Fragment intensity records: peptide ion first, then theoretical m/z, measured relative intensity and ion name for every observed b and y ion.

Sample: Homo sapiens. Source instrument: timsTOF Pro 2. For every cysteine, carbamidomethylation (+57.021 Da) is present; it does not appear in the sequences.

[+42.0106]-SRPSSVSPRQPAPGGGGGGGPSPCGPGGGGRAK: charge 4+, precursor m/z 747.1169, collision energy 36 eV
(646.839,100) b12++
(378.709,97) y9++
(507.251,95) y11++
(695.365,85) b13++
(916.442,80) y10
(699.390,69) y8
(545.315,67) y6
(752.387,63) b15++
(602.337,59) y7
(756.411,58) y9
(986.983,58) b22++
(894.940,55) b20++
(684.826,53) y16++
(1013.495,45) y11

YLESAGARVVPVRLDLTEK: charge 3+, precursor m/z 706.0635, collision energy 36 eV
(920.518,100) y17++
(985.539,45) b18++
(699.896,44) b13++
(634.882,41) y11++
(813.952,35) b15++
(855.997,32) y16++
(437.753,32) y7++
(277.155,31) b2
(406.197,29) b3
(921.018,29) b17++
(1169.689,22) y10
(692.325,21) b7
(977.060,21) y18++
(947.495,11) b9
(490.287,9) y4
(276.155,9) y2
(1070.620,4) y9

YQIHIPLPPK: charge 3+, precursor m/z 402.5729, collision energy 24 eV
(457.795,100) y8++
(542.272,93) b4
(276.181,82) y5++
(341.218,68) y3
(664.439,68) y6
(454.302,57) y4
(405.213,53) b3
(752.409,53) b6
(655.356,50) b5
(292.129,43) b2
(551.355,38) y5
(244.166,28) y2

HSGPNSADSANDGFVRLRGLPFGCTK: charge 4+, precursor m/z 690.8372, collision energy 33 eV
(580.247,100) b6
(1091.047,49) y20++
(225.098,46) b2
(1134.563,43) y21++
(766.311,41) b8
(804.446,40) y14++
(493.215,40) b5
(863.401,35) b17++
(290.627,33) b6++
(1055.529,33) y19++
(1153.450,32) b12
(998.015,32) y18++
(282.120,31) b3
(861.959,31) y15++
(702.401,31) y12++
(574.816,30) y10++
(326.146,30) b7++
(709.334,30) y6
(465.213,29) y4
(518.274,27) y9++
(1038.424,24) b11
(383.659,23) b8++
(954.499,23) y17++
(1191.585,23) y22++
(248.160,22) y2
(427.175,22) b9++
(1148.625,21) y10
(379.172,21) b4
(408.191,21) y3
(918.981,20) y16++
(924.381,20) b10
(822.418,19) y7
(879.439,17) y8
(651.284,16) b7
(1210.472,5) b13
(853.344,5) b9

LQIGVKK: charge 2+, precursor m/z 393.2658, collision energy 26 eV
(544.382,100) y5
(242.150,40) b2
(431.298,33) y4
(672.440,28) y6
(374.276,20) y3
(275.208,13) y2
(412.255,12) b4